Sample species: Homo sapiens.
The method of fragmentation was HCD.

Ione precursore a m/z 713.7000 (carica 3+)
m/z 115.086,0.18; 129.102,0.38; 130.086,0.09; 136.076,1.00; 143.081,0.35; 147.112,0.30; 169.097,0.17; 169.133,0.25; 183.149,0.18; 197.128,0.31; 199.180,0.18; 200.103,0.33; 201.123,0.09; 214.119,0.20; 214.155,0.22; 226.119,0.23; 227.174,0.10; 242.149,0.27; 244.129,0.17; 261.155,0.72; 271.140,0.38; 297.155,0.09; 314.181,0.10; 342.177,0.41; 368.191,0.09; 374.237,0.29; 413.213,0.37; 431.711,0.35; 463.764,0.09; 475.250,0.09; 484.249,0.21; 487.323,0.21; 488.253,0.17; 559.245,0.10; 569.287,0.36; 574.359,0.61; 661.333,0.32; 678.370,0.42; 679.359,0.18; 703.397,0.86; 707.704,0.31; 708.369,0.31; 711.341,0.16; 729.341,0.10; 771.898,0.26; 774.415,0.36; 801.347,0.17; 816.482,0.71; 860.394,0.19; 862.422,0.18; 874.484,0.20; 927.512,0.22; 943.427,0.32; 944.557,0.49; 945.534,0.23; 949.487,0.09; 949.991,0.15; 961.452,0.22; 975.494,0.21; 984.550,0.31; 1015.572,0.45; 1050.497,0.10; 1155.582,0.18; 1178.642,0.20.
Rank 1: AAAGAAASSAMTYAQLESLINK
Certainty: confident
Molecular formula: C91H151N25O32S
Calculated mass: 2138.0678 Da
Error: +4.9 ppm
Explained intensity: 60%
Source protein: Nuclear pore glycoprotein p62 (NUP62, P37198)
Location: 318-339
Species: Homo sapiens
Observed mass: 2138.078 Da
Identified fragments:
a2: 115.086
y1-H2O: 129.102
y1-NH3: 130.086
immonium Y: 136.076
b2: 143.081
y1: 147.112
internal-LI-CO: 199.180
internal-AQ: 200.103
internal-SL: 201.123
b3: 214.119
internal-QL-CO: 214.155
internal-LI: 227.174
internal-QL: 242.149
y2-NH3: 244.129
y2: 261.155
b4: 271.140
a5: 314.181
b5: 342.177
y3: 374.237
b6: 413.213
y8-H2O^2: 463.764
b7: 484.249
y4: 487.323
y5: 574.359
y6: 703.397
b10-H2O: 711.341
b10: 729.341
y7: 816.482
b11: 860.394
y8-NH3: 927.512
b12-H2O: 943.427
y9: 1015.572
y10: 1178.642